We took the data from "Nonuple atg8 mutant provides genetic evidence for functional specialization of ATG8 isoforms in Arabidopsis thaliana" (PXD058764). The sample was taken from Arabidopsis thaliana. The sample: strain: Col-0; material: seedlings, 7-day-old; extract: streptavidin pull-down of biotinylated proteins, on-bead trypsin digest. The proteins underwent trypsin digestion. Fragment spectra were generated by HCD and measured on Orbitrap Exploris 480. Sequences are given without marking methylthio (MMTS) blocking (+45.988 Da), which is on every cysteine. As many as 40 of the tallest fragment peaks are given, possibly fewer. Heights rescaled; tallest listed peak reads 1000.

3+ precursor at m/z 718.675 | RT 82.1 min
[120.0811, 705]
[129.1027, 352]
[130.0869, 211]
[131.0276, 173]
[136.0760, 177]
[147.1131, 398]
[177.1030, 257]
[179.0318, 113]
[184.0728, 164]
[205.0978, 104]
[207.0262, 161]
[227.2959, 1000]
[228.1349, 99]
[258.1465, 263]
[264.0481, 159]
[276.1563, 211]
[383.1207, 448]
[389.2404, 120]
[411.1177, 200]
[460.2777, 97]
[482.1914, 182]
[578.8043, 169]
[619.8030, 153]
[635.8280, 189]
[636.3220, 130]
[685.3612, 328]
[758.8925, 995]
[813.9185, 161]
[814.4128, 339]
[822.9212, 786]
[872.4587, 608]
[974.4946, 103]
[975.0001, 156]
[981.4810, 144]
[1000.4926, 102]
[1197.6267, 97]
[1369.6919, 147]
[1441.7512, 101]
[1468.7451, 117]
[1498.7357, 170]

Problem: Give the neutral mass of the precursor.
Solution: That works out to 2153.003 Da: (m/z − 1.00728) × 3.

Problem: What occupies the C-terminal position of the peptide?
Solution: K, that is, lysine.

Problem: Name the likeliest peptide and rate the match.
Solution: GCGFVQFVNRPNAEEALEK, 99%

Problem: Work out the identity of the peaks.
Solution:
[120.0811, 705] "F immonium"
[129.1027, 352] "y1-H2O"
[130.0869, 211] "y1-NH3"
[131.0276, 173] "n/a"
[136.0760, 177] "n/a"
[147.1131, 398] "y1"
[177.1030, 257] "int(GF-CO)"
[179.0318, 113] "a2"
[184.0728, 164] "n/a"
[205.0978, 104] "int(GF)"
[207.0262, 161] "b2"
[227.2959, 1000] "n/a"
[228.1349, 99] "int(VQ)"
[258.1465, 263] "y2-H2O"
[264.0481, 159] "b3"
[276.1563, 211] "y2"
[383.1207, 448] "a4"
[389.2404, 120] "y3"
[411.1177, 200] "b4"
[460.2777, 97] "y4"
[482.1914, 182] "n/a"
[578.8043, 169] "y10++"
[619.8030, 153] "n/a"
[635.8280, 189] "y11++"
[636.3220, 130] "n/a"
[685.3612, 328] "y12++"
[758.8925, 995] "y13++"
[813.9185, 161] "y14-H2O++"
[814.4128, 339] "y14-NH3++"
[822.9212, 786] "y14++"
[872.4587, 608] "y15++"
[974.4946, 103] "y17++"
[975.0001, 156] "y17++ iso1"
[981.4810, 144] "n/a"
[1000.4926, 102] "y9"
[1197.6267, 97] "n/a"
[1369.6919, 147] "n/a"
[1441.7512, 101] "n/a"
[1468.7451, 117] "n/a"
[1498.7357, 170] "n/a"

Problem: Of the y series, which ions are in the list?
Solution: y1, y2, y3, y4, y9, y10, y11, y12, y13, y14, y15 and y17.